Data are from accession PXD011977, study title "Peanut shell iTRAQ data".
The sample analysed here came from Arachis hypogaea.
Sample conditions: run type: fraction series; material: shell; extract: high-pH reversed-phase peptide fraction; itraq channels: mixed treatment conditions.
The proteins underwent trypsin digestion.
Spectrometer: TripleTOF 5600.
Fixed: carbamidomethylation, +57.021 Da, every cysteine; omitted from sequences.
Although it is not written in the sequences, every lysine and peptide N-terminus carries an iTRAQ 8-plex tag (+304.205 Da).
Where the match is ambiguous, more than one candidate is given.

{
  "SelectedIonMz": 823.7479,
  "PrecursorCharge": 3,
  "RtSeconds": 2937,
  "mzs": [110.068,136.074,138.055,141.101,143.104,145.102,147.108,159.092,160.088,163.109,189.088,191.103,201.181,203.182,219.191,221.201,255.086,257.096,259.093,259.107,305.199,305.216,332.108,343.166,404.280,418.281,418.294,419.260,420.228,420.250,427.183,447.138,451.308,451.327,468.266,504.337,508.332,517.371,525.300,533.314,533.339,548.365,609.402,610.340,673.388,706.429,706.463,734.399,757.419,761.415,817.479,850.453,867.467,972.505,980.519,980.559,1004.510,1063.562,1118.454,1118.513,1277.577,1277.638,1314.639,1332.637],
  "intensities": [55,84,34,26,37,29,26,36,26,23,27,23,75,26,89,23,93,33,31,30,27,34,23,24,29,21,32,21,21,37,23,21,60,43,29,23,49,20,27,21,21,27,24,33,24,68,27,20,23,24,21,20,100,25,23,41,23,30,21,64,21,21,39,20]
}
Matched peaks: [(343.166, "y3 +AD[-18.0106]R"), (1277.577, "y13"), (420.228, "b1 +D"), (533.314, "b2 +L"), (980.519, "b6"), (136.074, "Y immonium")]
Proposed peptide: DLYGNIVLSGGSTMFPGIAD[-18.0106]R (unlikely)
Measured neutral mass: 2468.222 Da